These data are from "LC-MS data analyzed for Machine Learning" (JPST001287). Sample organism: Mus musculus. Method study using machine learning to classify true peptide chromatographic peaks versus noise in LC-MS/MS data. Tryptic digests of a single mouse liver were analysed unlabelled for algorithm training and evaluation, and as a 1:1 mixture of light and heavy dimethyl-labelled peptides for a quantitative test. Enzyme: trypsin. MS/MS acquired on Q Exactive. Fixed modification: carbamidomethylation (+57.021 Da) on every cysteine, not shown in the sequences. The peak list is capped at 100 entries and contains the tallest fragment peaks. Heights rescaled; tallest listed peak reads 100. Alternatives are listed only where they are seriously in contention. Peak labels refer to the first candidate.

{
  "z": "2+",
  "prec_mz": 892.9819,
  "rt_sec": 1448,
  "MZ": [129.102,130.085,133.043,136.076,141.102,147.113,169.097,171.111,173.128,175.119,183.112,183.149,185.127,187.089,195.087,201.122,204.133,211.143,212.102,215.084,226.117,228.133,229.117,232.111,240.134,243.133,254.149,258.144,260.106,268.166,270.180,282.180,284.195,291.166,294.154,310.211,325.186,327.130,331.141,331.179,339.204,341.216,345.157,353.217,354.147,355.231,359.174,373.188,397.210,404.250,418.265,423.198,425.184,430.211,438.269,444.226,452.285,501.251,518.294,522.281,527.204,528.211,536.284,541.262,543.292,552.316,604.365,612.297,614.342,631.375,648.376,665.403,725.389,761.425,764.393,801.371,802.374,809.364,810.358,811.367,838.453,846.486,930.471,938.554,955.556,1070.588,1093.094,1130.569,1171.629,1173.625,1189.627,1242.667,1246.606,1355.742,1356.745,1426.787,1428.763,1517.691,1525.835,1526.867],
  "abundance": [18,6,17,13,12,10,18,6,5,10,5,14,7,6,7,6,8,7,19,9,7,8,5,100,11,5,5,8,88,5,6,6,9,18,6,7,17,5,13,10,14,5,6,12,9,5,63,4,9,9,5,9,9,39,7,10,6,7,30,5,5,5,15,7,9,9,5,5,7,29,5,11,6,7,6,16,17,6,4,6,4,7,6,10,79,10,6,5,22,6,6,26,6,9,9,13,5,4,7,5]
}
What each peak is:
ion	m/z
y(1) +K	147.113
y(2) +G	204.133
y(3) +S	291.166
y(4) +L	404.250
y(5) +N	518.294
y(6) +L	631.375
y(9) +PNI	955.556
y(10) +D	1070.588
y(11) +T	1171.629
y(12) +A	1242.667
y(13) +L	1355.742
y(14) +A	1426.787
b(2) +CV	260.106
b(3) +V	359.174
b(4) +A	430.211
b(5) +L	543.292
y(1)-H2O	129.102
y(1)-NH3	130.085
a(1)	133.043
a(2)	232.111
a(3)	331.179
internal VA	171.111
internal LS-CO	173.128
internal LS-H2O	183.112
internal AL	185.127
internal LS	201.122
internal PN	212.102
internal NI	228.133
internal LSG-H2O	240.134
internal LSG	258.144
internal VVA	270.180
internal VAL	284.195
internal PNI	325.186
internal DPN	327.130
internal NIL	341.216
internal VALA	355.231
internal PNIL	438.269
internal PNILN	552.316
y(13) iso1	1356.745
Likeliest peptide: CVVALATDPNILNLSGK
How sure: 99%
Modified residues: only the fixed ones
Molecular formula: C77H133N21O25S
Calculated monoisotopic mass: 1783.9502 Da
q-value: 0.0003
Protein's organism: Mus musculus